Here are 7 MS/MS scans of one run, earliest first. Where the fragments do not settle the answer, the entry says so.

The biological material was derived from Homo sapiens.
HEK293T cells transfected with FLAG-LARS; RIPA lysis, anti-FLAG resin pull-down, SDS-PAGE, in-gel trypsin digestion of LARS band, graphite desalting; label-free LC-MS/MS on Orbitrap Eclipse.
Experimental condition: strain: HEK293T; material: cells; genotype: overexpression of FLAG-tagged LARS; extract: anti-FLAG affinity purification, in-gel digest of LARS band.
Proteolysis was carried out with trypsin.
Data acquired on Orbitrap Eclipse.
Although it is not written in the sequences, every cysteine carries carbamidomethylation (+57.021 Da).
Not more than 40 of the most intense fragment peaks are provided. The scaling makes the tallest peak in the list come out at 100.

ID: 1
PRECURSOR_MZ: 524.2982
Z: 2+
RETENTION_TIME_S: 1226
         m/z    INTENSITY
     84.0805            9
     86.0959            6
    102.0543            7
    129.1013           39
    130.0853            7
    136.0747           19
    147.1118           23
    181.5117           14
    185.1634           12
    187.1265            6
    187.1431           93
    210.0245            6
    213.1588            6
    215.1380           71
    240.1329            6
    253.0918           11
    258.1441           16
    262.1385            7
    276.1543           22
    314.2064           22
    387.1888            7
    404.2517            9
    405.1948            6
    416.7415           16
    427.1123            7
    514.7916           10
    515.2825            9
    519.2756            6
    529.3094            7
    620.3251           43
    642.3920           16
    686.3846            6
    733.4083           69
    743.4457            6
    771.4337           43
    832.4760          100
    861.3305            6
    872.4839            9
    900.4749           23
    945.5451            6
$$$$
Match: TILRGTEEK at M+1
How sure: 95%
Chemical formula: C44H79N13O16; Calculated mass: 1045.5768 Da; Protein: Eukaryotic elongation factor 2 kinase (EEF2K, O00418); Precursor neutral mass: 1046.582 Da (M+1 peak); Order taken from the database: T1-I2, L3-T6
Ions assigned: 84.08 K-NH3 immonium | 86.10 L/I immonium | 102.05 E immonium | 129.10 y1-H2O | 130.09 y1-NH3 | 147.11 y1 | 187.14 a2 | 215.14 b2 | 258.14 y2-H2O | 276.15 y2 | 387.19 y3-H2O | 405.19 y3 | 514.79 parent-H2O++ | 515.28 parent-NH3++ | 642.39 b6 | 771.43 b7 | 872.48 a8 | 900.47 b8

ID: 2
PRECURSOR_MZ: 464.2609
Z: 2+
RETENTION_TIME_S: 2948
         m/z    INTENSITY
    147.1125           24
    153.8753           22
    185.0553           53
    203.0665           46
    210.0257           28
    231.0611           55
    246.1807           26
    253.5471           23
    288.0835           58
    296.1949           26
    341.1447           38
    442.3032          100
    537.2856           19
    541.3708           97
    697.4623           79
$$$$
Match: DDVGAIPIK
How sure: 50%
Runners-up: something else 50%
Precursor neutral mass: 926.507 Da
Ions assigned: 147.11 y1 | 203.07 a2 | 231.06 b2 | 541.37 y5 | 697.46 y7

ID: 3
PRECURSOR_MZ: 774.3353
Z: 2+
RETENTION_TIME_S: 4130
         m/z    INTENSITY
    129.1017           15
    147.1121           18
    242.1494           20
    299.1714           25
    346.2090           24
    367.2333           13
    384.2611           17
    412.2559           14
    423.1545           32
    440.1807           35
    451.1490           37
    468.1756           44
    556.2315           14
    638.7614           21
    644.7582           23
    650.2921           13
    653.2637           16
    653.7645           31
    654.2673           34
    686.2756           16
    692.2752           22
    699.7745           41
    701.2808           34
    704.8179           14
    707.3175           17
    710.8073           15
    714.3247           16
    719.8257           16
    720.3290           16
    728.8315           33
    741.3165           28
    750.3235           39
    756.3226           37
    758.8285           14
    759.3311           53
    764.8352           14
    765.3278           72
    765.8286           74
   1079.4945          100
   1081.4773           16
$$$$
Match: EGGHPATKDSEMCK at M+1
How sure: 40%
Runners-up: something else 60%
Precursor neutral mass: 1546.656 Da (M+1 peak)
Ions assigned: 129.10 y1-H2O | 147.11 y1 | 440.18 y7-H2O++ | 650.29 b7 | 654.27 y5 | 692.28 b13-NH3++ | 764.84 parent-H2O++ | 765.33 parent-NH3++ | 765.83 parent-NH3++ isotope

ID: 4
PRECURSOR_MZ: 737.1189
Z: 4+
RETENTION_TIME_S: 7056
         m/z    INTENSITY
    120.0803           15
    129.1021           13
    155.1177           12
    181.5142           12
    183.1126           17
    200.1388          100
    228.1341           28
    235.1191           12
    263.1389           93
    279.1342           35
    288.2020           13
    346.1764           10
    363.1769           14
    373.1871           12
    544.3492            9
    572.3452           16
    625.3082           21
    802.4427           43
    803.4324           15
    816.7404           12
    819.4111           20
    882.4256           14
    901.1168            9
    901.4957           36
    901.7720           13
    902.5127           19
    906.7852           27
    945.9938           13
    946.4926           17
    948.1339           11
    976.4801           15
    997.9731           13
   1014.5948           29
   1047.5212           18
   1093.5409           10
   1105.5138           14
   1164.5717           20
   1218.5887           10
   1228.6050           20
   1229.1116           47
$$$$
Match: NLGDVGEKETETEVLLLEHDVPHQPF
How sure: 60%
Runners-up: something else 40%
Precursor neutral mass: 2944.446 Da
Ions assigned: 120.08 F immonium | 200.14 a2 | 228.13 b2 | 263.14 y2 | 363.18 internal PHQ | 373.19 y3-H2O | 625.31 y5 | 906.79 y24+++ | 1105.51 y9 | 1218.59 y10

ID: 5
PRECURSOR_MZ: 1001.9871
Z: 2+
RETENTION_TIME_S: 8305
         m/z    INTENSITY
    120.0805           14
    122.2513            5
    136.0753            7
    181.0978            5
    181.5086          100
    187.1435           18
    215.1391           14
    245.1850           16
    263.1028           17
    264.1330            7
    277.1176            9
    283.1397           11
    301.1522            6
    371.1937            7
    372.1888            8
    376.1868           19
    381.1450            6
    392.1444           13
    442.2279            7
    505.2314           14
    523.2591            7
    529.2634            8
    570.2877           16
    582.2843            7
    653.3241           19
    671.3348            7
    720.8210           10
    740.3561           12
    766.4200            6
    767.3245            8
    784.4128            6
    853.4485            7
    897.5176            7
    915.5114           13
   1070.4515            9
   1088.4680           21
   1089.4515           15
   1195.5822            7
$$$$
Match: FDIFEDYASPTTAAQTLL
How sure: 90%
Chemical formula: C92H135N19O31; Calculated mass: 2001.9571 Da; Protein: Importin-8 (IPO8, O15397); Precursor neutral mass: 2001.960 Da; Order taken from the database: F1-D2, E5-D6, Y7-S9, P10-T16
Ions assigned: 120.08 F immonium | 136.08 Y immonium | 245.19 y2 | 263.10 b2 | 283.14 internal AQT-H2O | 301.15 internal AQT | 371.19 internal PTTA | 372.19 internal TAAQ | 376.19 b3 | 392.14 internal FED | 442.23 internal PTTAA | 505.23 internal DIFE | 523.26 b4 | 570.29 internal PTTAAQ | 767.32 b6 | 897.52 y9-H2O | 915.51 y9 | 1070.45 b9-H2O | 1088.47 b9

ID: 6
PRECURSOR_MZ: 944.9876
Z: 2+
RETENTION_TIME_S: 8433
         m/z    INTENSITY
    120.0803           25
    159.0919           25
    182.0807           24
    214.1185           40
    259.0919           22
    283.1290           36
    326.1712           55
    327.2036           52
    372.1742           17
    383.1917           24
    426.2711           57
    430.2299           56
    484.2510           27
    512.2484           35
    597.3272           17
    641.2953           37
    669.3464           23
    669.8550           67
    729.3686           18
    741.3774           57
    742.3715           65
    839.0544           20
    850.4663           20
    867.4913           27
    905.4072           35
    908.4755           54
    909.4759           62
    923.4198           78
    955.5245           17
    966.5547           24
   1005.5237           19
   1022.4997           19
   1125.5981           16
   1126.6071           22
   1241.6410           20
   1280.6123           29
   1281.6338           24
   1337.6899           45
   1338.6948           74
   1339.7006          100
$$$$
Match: VNLVVNLDVPLDWETY
How sure: 90%
Chemical formula: C88H133N19O27; Calculated mass: 1887.9618 Da; Protein: Probable ATP-dependent RNA helicase DDX20 (DDX20, Q9UHI6); Precursor neutral mass: 1887.961 Da; Order taken from the database: V1-N2, V5-D8, P10-E14
Ions assigned: 159.09 W immonium | 182.08 y1 | 214.12 b2 | 283.13 y2 | 326.17 internal PLD | 327.20 b3 | 426.27 b4 | 512.25 internal PLDW | 641.30 internal PLDWE | 850.47 b8-NH3 | 867.49 b8 | 905.41 y7-H2O | 923.42 y7 | 966.55 b9 | 1022.50 y8

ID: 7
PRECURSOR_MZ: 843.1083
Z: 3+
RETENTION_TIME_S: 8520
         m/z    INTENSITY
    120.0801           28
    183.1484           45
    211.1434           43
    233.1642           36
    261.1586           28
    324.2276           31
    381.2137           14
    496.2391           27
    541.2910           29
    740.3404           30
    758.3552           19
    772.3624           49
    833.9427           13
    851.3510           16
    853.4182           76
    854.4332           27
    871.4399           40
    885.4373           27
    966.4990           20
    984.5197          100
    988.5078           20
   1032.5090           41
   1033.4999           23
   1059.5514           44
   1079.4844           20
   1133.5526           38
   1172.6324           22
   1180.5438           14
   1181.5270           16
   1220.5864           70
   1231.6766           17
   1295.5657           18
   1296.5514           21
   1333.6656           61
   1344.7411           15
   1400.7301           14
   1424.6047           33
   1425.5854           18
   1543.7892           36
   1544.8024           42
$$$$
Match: SVHTMTTLIPILSTFLFEDFSK
How sure: 99%
Chemical formula: C118H183N25O34S; Calculated mass: 2526.3080 Da; Protein: Sigma intracellular receptor 2 (TMEM97, Q5BJF2); Precursor neutral mass: 2526.303 Da; Order taken from the database: S1-T7, F17-E18, F20-K22
Ions assigned: 120.08 F immonium | 183.15 internal IP-CO | 211.14 internal IP | 233.16 internal FL-CO | 261.16 internal FL | 324.23 internal LIP | 381.21 y3 | 496.24 y4 | 541.29 b10++ | 740.34 b7-H2O | 758.36 b7 | 772.36 y6 | 853.42 b8-H2O | 871.44 b8 | 885.44 y7 | 966.50 b9-H2O | 984.52 b9 | 1032.51 y8 | 1133.55 y9 | 1220.59 y10 | 1333.67 y11 | 1543.79 y13 | 1544.80 y13 isotope